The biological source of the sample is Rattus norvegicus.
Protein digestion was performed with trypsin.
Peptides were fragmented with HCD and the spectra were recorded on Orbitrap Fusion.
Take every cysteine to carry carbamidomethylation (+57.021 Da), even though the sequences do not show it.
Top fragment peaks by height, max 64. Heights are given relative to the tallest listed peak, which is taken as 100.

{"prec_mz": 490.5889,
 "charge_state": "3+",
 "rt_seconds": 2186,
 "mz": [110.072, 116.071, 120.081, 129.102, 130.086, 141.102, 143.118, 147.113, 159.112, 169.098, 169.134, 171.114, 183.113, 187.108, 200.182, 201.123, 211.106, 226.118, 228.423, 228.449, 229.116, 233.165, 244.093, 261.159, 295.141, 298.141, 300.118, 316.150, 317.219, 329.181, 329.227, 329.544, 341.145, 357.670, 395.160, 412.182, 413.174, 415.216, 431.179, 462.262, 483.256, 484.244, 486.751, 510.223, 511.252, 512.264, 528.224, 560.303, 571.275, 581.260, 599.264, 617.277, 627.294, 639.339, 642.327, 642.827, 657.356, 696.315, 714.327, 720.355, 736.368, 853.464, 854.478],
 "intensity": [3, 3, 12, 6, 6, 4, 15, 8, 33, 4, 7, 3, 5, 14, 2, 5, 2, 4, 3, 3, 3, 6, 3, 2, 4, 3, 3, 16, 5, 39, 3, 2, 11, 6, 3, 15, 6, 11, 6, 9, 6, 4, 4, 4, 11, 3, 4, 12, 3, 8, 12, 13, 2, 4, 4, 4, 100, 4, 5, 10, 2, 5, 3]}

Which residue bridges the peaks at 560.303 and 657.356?
The gap is 97.053, which matches proline (P), residue mass 97.053.

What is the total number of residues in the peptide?
Residues: 15.

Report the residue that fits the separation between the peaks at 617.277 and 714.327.
The observed gap, 97.050, agrees with the residue mass of proline (P), 97.053.

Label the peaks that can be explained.
y1-H2O 129.102; y1-NH3 130.086; internal AV-CO 143.118; y1 147.113; y3^2 159.112; b2-H2O 169.098; internal AV 171.114; b2 187.108; internal VE-CO 201.123; internal VE-H2O 211.106; internal PAG 226.118; internal VE 229.116; internal AGD 244.093; b3-H2O 298.141; internal SDP 300.118; b3 316.150; y3 317.219; y7^2 329.181; internal PAGD 341.145; internal PAGDA 412.182; b4 415.216; internal EVSD 431.179; b5-H2O 484.244; internal PAGDAV 511.252; y6 560.303; b6-H2O 599.264; b6 617.277; y7-H2O 639.339; y13^2 642.327; y13^2 M+1 642.827; y7 657.356; b7-H2O 696.315; b7 714.327

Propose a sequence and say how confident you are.
SVEVSDPVPAGDAVK
Estimated probability: 0.99

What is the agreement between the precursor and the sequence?
With a calculated m/z of 490.5876, the error comes to +2.7 ppm.